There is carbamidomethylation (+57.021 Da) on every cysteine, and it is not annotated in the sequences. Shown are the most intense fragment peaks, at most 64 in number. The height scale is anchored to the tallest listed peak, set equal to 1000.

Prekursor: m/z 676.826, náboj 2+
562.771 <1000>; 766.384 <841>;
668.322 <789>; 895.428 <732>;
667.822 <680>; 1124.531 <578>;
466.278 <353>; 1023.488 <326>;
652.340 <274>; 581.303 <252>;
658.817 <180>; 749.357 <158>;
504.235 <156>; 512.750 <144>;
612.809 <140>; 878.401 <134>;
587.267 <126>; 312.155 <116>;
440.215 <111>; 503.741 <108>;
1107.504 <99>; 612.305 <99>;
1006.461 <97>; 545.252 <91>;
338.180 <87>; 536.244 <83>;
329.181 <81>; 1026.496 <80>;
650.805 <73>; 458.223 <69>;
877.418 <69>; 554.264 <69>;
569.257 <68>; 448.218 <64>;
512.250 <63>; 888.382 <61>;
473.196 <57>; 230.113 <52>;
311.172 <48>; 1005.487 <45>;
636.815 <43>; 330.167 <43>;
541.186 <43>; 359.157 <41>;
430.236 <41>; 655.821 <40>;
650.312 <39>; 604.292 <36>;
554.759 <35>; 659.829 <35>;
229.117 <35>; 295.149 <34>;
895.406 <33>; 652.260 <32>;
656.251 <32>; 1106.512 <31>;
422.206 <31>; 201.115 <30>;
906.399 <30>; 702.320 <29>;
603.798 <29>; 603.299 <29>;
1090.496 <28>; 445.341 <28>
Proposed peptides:
* EVTQENADK[Formyl]YK, 40%
* EVTQENADKYK[Formyl], 10%
These differ only in where the modification sits.
Measured neutral mass: 1351.637 Da
Matched peaks, taking the likeliest candidate:
229.117 b2
312.155 b3-H2O
330.167 b3
359.157 TQE internal
430.236 a4
440.215 b4-H2O
448.218 y7++
458.223 b4
466.278 y3
503.741 y8-NH3++
512.250 y8++
554.264 y9-NH3++
562.771 y9++
569.257 b5-H2O
581.303 y4
587.267 b5
603.299 y10-H2O++
603.798 y10-NH3++
612.305 y10++
612.809 y10++ isotope
652.340 y5
667.822 precursor-H2O++
668.322 precursor-NH3++
749.357 y6-NH3
766.384 y6
877.418 y7-H2O
878.401 y7-NH3
895.406 y7
1005.487 y8-H2O
1006.461 y8-NH3
1023.488 y8
1106.512 y9-H2O
1107.504 y9-NH3
1124.531 y9

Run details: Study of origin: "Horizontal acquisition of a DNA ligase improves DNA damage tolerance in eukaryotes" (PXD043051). Species of origin: Adineta vaga. Sample details: material: whole animal soluble protein extract. Digestion of the proteins employed trypsin. The instrument in this experiment was timsTOF Pro.